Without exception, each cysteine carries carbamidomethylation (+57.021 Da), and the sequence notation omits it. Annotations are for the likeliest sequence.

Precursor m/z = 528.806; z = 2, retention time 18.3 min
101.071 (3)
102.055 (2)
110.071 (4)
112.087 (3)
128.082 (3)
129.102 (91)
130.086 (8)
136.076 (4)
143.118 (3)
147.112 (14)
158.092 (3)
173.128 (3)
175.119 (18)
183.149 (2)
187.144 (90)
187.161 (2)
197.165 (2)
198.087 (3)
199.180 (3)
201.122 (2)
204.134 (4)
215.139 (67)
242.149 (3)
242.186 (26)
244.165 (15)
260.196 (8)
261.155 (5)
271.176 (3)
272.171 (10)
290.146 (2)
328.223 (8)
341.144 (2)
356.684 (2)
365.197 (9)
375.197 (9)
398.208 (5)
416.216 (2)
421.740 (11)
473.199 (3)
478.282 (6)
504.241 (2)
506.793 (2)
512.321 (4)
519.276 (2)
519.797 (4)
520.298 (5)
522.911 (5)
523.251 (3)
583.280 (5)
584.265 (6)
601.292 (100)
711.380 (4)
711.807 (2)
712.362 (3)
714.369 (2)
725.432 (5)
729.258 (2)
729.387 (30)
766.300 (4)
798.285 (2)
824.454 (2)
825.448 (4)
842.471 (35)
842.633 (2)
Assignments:
147.112  y1 +K
204.134  y2 +G
261.155  y3 +G
375.197  y4 +N
504.241  y5 +E
601.292  y6 +P
729.387  y7 +K
365.197  y7^2
842.471  y8 +L
421.740  y8^2
478.282  y9^2 +L
215.139  b2 +TL
328.223  b3 +L
129.102  y1-H2O
130.086  y1-NH3
583.280  y6-H2O
584.265  y6-NH3
711.380  y7-H2O
712.362  y7-NH3
356.684  y7-NH3^2
824.454  y8-H2O
825.448  y8-NH3
187.144  a2
519.797  parent-H2O^2
242.186  internal LK
341.144  internal PEN
102.055  imm(E)
Assignment: TLLKPENGGK
Conf.: confident
Mods: none | Elemental formula: C46H81N13O15 | Share of listed intensity explained: 78% | Bond coverage: 9 of 9 | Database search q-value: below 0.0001 | Source protein: Alkaline/neutral invertase (AXG93_2528s2080, A0A176WNW2) | Organism: Marchantia polymorpha | Measured neutral mass: 1055.597 Da

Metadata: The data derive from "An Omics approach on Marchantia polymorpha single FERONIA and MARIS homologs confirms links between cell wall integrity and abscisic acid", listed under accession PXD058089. Sample organism: Marchantia polymorpha. Protease for the digest: trypsin. Acquired on Q Exactive Plus with HCD.